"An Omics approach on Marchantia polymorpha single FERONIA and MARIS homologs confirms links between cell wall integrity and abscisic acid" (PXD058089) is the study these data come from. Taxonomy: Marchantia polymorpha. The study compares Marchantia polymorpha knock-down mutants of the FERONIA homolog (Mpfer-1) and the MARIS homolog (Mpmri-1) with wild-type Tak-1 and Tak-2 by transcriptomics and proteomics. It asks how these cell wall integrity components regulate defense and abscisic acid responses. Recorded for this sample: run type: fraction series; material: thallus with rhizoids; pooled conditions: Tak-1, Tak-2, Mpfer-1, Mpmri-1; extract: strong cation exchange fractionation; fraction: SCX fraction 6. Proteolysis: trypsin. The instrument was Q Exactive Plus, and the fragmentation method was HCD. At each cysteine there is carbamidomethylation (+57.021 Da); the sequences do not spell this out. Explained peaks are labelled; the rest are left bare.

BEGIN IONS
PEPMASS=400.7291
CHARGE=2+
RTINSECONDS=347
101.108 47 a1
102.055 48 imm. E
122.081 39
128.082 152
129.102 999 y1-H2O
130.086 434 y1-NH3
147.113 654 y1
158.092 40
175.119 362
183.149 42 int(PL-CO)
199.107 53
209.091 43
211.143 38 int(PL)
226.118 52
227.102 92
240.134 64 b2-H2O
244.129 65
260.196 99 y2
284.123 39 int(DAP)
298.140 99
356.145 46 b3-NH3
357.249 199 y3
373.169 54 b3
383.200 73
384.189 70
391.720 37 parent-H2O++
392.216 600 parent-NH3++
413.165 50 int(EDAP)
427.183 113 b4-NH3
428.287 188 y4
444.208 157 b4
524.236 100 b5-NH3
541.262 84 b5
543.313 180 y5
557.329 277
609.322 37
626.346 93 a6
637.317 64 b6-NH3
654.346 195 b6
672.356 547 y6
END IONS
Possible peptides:
#1 KEDAPLK, 0.99
Calculated monoisotopic mass: 799.4440 Da; Share of listed intensity explained: 78%; Backbone bonds with an ion: 6 of 6; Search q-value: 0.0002; Neutral mass: 799.444 Da